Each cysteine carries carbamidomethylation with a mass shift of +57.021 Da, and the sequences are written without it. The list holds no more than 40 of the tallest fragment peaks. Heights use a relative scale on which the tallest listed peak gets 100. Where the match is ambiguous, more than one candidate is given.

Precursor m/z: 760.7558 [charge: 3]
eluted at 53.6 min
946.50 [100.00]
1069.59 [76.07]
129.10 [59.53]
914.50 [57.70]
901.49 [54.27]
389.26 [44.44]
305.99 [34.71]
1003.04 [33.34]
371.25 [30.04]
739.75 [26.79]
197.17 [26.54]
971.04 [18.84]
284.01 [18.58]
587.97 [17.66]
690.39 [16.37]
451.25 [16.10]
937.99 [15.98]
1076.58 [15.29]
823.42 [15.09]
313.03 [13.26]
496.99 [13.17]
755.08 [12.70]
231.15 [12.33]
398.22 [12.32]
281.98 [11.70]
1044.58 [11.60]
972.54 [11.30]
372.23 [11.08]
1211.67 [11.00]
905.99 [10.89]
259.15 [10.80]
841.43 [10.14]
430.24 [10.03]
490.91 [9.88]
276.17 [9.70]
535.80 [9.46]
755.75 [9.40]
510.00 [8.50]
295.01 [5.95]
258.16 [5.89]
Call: KFLPLLM[Oxidation]TNHPAPNLFGTPR 0.90
Modifications: oxidation on M7
Theoretical neutral mass: 2279.2249 Da
Mass error: +9.1 ppm
Share of listed intensity explained: 61%
Bond coverage: 8 of 19
From protein: DNA polymerase epsilon subunit 2 (POLE2, P56282)
Precursor neutral mass: 2279.246 Da
Annotation:
258.16: b2-18
259.15: b2-17
276.17: b2
371.25: b3-18
372.23: b3-17
389.26: b3
430.24: y4
451.25: y8^2
755.08: parent-17^3
841.43: y15^2
901.49: y8
914.50: y17-64^2
937.99: y17-17^2
946.50: y17^2
972.54: y9
1003.04: y18^2
1044.58: y19-64^2
1069.59: y10
1076.58: y19^2
1211.67: b10

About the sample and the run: The sample was prepared from Homo sapiens. The sample was digested using trypsin. Precursors were fragmented using HCD.